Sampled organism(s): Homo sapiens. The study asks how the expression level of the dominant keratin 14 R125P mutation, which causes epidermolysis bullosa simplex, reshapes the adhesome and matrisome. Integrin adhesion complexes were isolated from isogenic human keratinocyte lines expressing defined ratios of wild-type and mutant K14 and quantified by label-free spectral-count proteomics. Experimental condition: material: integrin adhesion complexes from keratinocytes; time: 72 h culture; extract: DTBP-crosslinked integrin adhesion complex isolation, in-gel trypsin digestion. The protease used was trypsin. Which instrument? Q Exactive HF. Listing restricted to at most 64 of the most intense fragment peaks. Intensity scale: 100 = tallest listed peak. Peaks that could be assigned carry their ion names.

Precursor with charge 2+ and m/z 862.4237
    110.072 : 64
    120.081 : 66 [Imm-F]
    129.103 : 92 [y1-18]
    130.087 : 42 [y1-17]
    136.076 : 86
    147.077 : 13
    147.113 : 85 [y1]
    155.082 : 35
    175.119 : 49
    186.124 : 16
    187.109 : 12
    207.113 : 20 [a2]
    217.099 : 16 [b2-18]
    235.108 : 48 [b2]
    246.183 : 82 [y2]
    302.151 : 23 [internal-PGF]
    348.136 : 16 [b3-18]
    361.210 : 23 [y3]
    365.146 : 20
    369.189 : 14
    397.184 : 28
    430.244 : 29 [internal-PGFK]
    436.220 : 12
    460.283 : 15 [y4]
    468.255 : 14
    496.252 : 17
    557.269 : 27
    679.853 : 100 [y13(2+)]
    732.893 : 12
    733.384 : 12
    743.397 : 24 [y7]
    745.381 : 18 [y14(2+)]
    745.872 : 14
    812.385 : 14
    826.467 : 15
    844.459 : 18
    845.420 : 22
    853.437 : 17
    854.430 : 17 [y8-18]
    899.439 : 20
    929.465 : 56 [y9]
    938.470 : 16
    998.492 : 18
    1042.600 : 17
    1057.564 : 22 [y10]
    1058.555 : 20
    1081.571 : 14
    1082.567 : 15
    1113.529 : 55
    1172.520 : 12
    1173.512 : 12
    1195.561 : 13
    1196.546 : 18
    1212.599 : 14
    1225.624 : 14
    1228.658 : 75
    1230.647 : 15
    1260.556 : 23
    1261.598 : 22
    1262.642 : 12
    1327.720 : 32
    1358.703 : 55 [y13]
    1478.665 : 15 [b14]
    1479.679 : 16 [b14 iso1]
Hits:
* FSMPGFKGEGPEVDVK 99%
Chemical formula: C78H118N18O24S | Mass error: +2.4 ppm | Share of listed intensity explained: 48% | Backbone bonds with an ion: 9 of 15 | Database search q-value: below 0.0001 | Species: Homo sapiens | Precursor neutral mass: 1722.833 Da | Order not shown by the fragments: F1-S2, P4-F6, G8-E9, G10-E12